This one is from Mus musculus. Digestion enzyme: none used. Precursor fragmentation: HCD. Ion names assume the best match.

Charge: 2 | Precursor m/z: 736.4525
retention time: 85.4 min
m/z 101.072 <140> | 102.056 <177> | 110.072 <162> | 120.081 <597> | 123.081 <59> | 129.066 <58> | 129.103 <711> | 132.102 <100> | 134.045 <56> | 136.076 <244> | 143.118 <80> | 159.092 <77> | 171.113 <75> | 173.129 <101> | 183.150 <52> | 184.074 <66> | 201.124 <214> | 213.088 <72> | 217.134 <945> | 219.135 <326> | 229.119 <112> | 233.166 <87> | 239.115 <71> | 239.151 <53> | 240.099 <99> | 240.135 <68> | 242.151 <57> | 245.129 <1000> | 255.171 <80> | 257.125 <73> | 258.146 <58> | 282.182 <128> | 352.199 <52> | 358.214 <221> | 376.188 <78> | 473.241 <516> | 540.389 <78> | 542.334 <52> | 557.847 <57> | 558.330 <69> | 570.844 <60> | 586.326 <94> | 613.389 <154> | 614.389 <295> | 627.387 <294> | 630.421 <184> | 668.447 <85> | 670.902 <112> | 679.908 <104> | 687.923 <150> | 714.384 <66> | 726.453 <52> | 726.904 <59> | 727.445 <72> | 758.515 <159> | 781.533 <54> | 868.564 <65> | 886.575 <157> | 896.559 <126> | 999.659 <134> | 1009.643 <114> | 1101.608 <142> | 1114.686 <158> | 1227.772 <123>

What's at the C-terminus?
Leucine or isoleucine, symbol L/I.

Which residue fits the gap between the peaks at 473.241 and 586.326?
Gap: 113.085 | Match: leucine or isoleucine (L/I) | Residue mass: 113.084

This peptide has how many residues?
It has 13 residues.

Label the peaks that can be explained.
132.102 y1, 219.135 y2, 630.421 y6, 758.515 y7, 886.575 y8, 999.659 y9, 1114.686 y10, 557.847 y10++, 1227.772 y11, 614.389 y11++, 687.923 y12++, 245.129 b2, 358.214 b3, 473.241 b4, 586.326 b5, 714.384 b6, 542.334 b9++, 570.844 b10++, 627.387 b11++, 670.902 b12++, 201.124 y2-H2O, 613.389 y6-NH3, 868.564 y8-H2O, 217.134 a2, 558.330 a5, 727.445 prec-H2O++, 143.118 internal-LG-CO, 171.113 internal-LG, 229.119 internal-LD, 240.135 internal-GIS-H2O, 242.151 internal-IQ, 258.146 internal-GIS, 376.188 internal-FLD, 101.072 Q immonium, 120.081 F immonium

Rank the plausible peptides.
1. PFLDIQKKLGISL	0.99